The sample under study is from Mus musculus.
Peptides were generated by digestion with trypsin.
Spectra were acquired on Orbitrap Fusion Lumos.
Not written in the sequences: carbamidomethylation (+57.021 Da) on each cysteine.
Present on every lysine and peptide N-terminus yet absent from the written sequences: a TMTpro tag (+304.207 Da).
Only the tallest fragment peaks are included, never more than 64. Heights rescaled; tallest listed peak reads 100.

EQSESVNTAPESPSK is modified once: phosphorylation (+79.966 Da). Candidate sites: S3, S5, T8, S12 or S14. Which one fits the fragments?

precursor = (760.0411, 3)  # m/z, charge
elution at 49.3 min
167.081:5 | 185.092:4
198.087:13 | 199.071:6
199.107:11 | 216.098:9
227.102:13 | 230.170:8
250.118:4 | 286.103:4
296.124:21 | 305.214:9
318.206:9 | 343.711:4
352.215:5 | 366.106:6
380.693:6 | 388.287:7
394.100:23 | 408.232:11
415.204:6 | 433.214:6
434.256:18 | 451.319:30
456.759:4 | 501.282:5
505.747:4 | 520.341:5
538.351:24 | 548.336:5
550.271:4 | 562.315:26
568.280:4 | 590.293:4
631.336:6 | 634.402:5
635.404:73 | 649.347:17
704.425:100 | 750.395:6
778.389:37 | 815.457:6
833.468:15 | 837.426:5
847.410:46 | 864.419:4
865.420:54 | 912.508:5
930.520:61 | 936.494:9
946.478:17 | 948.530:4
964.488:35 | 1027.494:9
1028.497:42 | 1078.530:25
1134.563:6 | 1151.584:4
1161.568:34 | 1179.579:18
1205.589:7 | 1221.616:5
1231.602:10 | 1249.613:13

The location is S12: EQSESVNTAPES[+79.9663]PSK. Localization to S12 is in line with y3++ at 318.206, y2 at 538.351 and y3 at 635.404; localization to S14 is not. Placement on S12 fits y7++ at 550.271, y6 at 1028.497 and b8 at 1179.579; placement on T8 does not. It is S12, and not S5, that fits b5 at 865.420, b6 at 964.488 and y6 at 1028.497.

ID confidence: 0.99
Fragment annotation: PS-H2O internal = 167.08, PS internal = 185.09, QS-H2O internal = 198.09, PE-CO internal = 199.11, QS internal = 216.10, PE internal = 227.10, intact tag = 305.21, y3++ = 318.21, PES[+79.9663] internal = 394.10, b1 = 434.26, y1 = 451.32, y7-H3PO4++ = 501.28, y6-H2O++ = 505.75, y2-H2O = 520.34, y2 = 538.35, y7++ = 550.27, b2 = 562.32, b3-H2O = 631.34, y3 = 635.40, b3 = 649.35, y4-H3PO4 = 704.43, a4 = 750.40, b4 = 778.39, y5-H3PO4 = 833.47, a5 = 837.43, b5-H2O = 847.41, b5 = 865.42, y6-H3PO4 = 930.52, a6 = 936.49, b6-H2O = 946.48, b6 = 964.49, y6 = 1028.50, b7 = 1078.53, a8 = 1151.58, b8-H2O = 1161.57, b8 = 1179.58